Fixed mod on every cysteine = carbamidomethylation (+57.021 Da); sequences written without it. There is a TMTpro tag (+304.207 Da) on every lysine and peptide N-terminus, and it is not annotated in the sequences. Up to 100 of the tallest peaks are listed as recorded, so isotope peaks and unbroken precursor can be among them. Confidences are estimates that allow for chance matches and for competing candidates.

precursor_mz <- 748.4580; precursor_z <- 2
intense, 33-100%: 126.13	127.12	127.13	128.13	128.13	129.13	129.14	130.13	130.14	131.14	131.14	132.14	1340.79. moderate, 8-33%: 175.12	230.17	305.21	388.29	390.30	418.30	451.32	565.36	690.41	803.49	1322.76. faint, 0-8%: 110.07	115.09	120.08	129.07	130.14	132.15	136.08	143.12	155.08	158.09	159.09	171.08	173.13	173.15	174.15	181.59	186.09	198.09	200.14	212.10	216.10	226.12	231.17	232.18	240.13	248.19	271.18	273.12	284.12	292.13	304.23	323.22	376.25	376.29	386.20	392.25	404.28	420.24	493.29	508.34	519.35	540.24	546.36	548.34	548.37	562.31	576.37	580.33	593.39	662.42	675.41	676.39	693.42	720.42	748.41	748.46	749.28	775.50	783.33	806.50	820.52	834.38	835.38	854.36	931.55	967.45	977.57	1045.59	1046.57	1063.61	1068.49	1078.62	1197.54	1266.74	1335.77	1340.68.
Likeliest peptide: LTGNLQNK (confident, 99%)
Modified residues: only the fixed ones; Intensity explained: 82%; Cleavages seen: 7 of 7; Species: Mus musculus; Measured neutral mass: 1494.901 Da; Residues whose order the peaks leave open: none
Marked peaks:
  126.13 tag reporter
  127.12 tag reporter
  127.13 tag reporter
  128.13 tag reporter
  128.13 tag reporter
  129.13 tag reporter
  129.14 tag reporter
  130.13 tag reporter
  130.14 tag reporter
  130.14 tag reporter
  131.14 tag reporter
  131.14 tag reporter
  132.14 tag reporter
  132.15 tag reporter
  273.12 int. TGN
  305.21 intact tag
  386.20 int. TGNL
  390.30 a1
  418.30 b1
  451.32 y1
  519.35 b2
  548.34 y2-NH3
  548.37 a3
  565.36 y2
  576.37 b3
  662.42 a4
  675.41 y3-H2O
  676.39 y3-NH3
  690.41 b4
  693.42 y3
  748.46 parent^2
  775.50 a5
  803.49 b5
  806.50 y4
  931.55 b6
  977.57 y6
  1045.59 b7
  1078.62 y7

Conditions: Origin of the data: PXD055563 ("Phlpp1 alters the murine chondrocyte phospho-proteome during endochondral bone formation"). The analysed material came from Mus musculus. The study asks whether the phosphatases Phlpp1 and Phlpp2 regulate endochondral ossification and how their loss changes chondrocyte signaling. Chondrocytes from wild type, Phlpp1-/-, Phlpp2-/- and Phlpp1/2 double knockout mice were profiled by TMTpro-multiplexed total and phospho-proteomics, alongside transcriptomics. Conditions of this sample: material: chondrocytes; extract: total protein (unenriched); fraction: 03. Peptides were produced with trypsin as the protease. Spectrometer: Orbitrap Fusion Lumos.